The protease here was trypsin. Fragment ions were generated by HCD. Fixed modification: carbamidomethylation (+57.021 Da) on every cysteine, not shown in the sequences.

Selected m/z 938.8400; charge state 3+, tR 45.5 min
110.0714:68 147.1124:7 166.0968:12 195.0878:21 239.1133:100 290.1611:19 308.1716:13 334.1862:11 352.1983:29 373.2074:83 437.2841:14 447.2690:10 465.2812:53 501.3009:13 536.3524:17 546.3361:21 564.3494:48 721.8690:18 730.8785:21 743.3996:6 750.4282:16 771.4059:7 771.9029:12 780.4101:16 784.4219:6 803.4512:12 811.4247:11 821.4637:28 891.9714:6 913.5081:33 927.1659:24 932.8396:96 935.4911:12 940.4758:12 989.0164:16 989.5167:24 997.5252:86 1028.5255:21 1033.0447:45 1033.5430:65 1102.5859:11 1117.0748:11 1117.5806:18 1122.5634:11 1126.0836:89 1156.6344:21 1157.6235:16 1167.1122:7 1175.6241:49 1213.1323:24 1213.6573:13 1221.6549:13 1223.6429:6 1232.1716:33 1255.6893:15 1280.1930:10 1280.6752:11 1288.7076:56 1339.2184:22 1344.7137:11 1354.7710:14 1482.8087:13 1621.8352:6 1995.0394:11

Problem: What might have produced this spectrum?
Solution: {"HTLLVWAPNHYQVVKDGLNQKPEK": "99%"}

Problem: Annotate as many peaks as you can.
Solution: b2 = 239.11, precursor-18^3+ = 932.84, y19^2+ = 1126.08, y17^2+ = 997.53, y3 = 373.21, immonium H = 110.07, y18^2+ M+1 = 1033.54, y22^2+ = 1288.71, b4 = 465.28, y20^2+ = 1175.62, b5 = 564.35, y18^2+ = 1033.04, y8 = 913.51, y21^2+ = 1232.17, b3 = 352.20, b7 = 821.46, y17-17^2+ M+1 = 989.52, b21-17^2+ = 1213.13, y23^2+ = 1339.22, y10 = 1156.63, b5-18 = 546.34, y9 = 1028.53, b12^2+ = 730.88, y19-17^2+ = 1117.58, b12-18^2+ = 721.87, a5 = 536.35, y17-17^2+ = 989.02, b20^2+ = 1157.62, b6 = 750.43, b13^2+ = 780.41, y11 = 1255.69, y12 = 1354.77, a4 = 437.28, y4 = 501.30, y13 = 1482.81, b21^2+ = 1221.65, b13-17^2+ = 771.90, y16-17^2+ = 940.48, b7-18 = 803.45, y19-18^2+ = 1117.07, b3-18 = 334.19, y22-17^2+ = 1280.19, b4-18 = 447.27, y1 = 147.11, b13-18^2+ = 771.41, y20-17^2+ = 1167.11, y15^2+ = 891.97, y6 = 743.40, y21-17^2+ = 1223.64